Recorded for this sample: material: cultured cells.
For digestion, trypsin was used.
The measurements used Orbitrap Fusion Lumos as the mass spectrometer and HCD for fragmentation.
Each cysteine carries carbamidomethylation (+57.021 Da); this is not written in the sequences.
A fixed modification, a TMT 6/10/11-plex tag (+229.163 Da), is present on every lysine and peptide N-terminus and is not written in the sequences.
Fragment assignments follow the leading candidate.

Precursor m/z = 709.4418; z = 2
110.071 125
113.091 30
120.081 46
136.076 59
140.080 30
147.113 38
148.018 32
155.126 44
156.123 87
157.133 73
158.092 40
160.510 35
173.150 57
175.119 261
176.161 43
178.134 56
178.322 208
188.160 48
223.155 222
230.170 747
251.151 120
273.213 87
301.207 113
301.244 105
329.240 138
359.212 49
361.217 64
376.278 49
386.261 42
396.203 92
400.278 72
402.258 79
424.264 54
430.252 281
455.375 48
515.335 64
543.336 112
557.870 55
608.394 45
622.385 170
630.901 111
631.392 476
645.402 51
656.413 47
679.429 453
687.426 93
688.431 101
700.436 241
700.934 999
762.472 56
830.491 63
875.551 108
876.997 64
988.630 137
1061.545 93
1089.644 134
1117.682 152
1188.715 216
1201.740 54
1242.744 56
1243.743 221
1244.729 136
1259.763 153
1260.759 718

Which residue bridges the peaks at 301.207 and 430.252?
The interval measures 129.045 and matches glutamate (E), residue mass 129.043.

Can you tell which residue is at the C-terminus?
R = arginine.

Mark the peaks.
[(175.119, "y1 +R"), (762.472, "y4 +TKE"), (875.551, "y5 +I"), (988.630, "y6 +I"), (1117.682, "y7 +E"), (301.207, "b1 +A"), (430.252, "b2 +E"), (543.336, "b3 +I"), (656.413, "b4 +I"), (557.870, "b6^2+ +TK"), (1243.743, "b7 +E"), (622.385, "b7^2+"), (158.092, "y1-17"), (273.213, "a1"), (402.258, "a2"), (515.335, "a3"), (700.436, "precursor-18^2+"), (700.934, "precursor-17^2+"), (230.170, "whole tag")]

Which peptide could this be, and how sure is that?
AEIITKER
Assignment confidence: almost certain, 99%

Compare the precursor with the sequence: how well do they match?
The m/z calculates to 709.4426, so the error is -1.1 ppm.

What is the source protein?
Transforming acidic coiled-coil-containing protein 2 (TACC2, O95359), residues 2756 to 2763.

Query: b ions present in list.
b1, b2, b3, b4, b6 and b7.